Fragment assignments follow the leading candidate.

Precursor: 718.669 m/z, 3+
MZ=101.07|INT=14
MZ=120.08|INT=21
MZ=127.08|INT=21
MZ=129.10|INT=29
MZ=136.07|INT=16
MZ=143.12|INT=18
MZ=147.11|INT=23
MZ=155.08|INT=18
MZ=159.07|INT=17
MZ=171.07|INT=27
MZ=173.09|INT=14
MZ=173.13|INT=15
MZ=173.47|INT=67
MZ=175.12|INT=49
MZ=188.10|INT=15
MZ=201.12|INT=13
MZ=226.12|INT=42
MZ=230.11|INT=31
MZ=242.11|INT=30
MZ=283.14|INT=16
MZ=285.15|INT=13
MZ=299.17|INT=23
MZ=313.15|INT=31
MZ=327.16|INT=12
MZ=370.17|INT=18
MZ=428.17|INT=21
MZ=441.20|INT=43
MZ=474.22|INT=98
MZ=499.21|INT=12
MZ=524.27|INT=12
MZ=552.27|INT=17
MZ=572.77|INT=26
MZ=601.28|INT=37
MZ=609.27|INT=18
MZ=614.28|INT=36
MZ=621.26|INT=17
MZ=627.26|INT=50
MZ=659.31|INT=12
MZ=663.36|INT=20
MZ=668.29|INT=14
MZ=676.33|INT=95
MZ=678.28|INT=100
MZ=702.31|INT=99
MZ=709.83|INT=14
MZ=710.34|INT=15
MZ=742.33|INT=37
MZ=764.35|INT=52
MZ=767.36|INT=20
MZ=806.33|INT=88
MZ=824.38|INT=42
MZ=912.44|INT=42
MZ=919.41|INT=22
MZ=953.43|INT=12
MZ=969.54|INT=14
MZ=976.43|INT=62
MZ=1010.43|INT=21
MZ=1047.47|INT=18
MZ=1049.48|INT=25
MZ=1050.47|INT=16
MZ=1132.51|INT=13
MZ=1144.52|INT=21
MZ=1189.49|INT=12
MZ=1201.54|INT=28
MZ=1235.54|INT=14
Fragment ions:
175.12 y1 +R
474.22 y4 +P[Oxidation]GE
621.26 y5 +M[Oxidation]
678.28 y6 +G
806.33 y7 +Q
919.41 y8 +L
976.43 y9 +G
1047.47 y10 +A
1144.52 y11 +P
572.77 y11++
1201.54 y12 +G
601.28 y12++
764.35 y16++
428.17 b5
499.21 b6 +A
627.26 b8 +GA
1010.43 b13
1235.54 b16 +PAG
614.28 y6-CH4SO
742.33 y7-CH4SO
912.44 y9-CH4SO
159.07 a2
226.12 internal GPA
242.11 internal P[Oxidation]GA
283.14 internal GPAG
299.17 internal GLQ
313.15 internal P[Oxidation]GAA
327.16 internal P[Oxidation]GGV
370.17 internal P[Oxidation]GAAG
441.20 internal P[Oxidation]GAAGA
524.27 internal PAGLQG
101.07 Imm-Q
Likeliest peptide: GEP[Oxidation]GAAGAP[Oxidation]GGVGPAGLQGM[Oxidation]P[Oxidation]GER
How sure: 0.70
Observed mass: 2152.985 Da

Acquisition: Organism(s): Labeo rohita. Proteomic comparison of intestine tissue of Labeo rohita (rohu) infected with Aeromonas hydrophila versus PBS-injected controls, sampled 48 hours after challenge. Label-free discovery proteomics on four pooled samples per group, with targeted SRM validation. Recorded for this sample: material: intestine tissue; treatment: vehicle (PBS injection); time: 48 hours post infection. The proteins underwent trypsin digestion. Acquisition: HCD on Orbitrap Fusion.